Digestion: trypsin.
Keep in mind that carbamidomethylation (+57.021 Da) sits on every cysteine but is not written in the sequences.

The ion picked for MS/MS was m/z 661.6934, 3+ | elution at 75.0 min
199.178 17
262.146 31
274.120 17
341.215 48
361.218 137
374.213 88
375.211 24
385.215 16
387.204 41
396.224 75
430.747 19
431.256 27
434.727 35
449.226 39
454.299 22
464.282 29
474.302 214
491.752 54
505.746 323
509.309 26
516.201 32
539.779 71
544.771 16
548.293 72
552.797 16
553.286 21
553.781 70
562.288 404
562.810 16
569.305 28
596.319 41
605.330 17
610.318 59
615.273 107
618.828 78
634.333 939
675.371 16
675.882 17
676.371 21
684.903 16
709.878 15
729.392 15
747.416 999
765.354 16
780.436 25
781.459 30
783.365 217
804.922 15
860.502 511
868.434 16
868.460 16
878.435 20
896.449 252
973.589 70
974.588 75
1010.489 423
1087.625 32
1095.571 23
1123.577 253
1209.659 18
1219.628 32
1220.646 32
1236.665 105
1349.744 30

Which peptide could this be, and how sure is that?
  DDERVPALNLLICLVSR (confidence 0.99)

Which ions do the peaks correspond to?
262.146 → y2
274.120 → int. IC
341.215 → int. LNL
361.218 → y3
374.213 → y6²⁺
385.215 → int. ERV
387.204 → int. LIC
396.224 → int. PALN
430.747 → y7²⁺
454.299 → int. LNLL
474.302 → y4
505.746 → b9²⁺
509.309 → int. PALNL
516.201 → b4
553.286 → b10-H2O²⁺
553.781 → b10-NH3²⁺
562.288 → b10²⁺
610.318 → b11-NH3²⁺
615.273 → b5
618.828 → b11²⁺
634.333 → y5
675.371 → b12²⁺
684.903 → y12²⁺
747.416 → y6
765.354 → b7-H2O
783.365 → b7
860.502 → y7
878.435 → b8-H2O
896.449 → b8
973.589 → y8
974.588 → y8 iso1
1010.489 → b9
1087.625 → y9
1095.571 → a10
1123.577 → b10
1219.628 → b11-NH3
1236.665 → b11
1349.744 → b12

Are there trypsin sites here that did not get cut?
1 in total, after R4.